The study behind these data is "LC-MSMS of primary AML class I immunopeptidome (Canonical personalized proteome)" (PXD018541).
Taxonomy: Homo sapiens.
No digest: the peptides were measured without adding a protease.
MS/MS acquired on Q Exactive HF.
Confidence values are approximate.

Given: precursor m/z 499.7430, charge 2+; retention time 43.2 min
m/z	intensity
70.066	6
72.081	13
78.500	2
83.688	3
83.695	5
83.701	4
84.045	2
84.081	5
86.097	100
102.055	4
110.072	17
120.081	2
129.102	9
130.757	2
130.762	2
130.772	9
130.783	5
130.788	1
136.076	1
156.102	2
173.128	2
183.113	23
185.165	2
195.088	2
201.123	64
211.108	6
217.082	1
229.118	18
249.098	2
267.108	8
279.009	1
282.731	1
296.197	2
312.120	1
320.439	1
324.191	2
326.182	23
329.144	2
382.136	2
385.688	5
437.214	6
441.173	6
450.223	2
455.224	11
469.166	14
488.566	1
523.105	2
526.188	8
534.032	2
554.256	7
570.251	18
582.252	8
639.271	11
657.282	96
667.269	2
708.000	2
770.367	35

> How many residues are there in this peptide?
9 residues long.

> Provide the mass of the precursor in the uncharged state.
997.471 Da, where the mass equals 2 times (m/z − 1.00728).

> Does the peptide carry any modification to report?
None to report.

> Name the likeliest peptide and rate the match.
{"EVISDEHGI": "99%"}

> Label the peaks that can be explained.
y3 = 326.182, y4 = 455.224, y5 = 570.251, y6 = 657.282, y6^2+ = 329.144, y7 = 770.367, y7^2+ = 385.688, b2 = 229.118, y4-H2O = 437.214, y6-H2O = 639.271, b2-H2O = 211.108, b3-H2O = 324.191, a1 = 102.055, a2 = 201.123, internal HG = 195.088, internal EH-H2O = 249.098, internal EH = 267.108, internal DEH = 382.136, internal SDEH = 469.166, immonium V = 72.081, immonium E-H2O = 84.045, immonium L/I = 86.097, immonium H = 110.072

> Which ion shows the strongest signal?
m/z 86.097: immonium L/I, the immonium ion of leucine or isoleucine.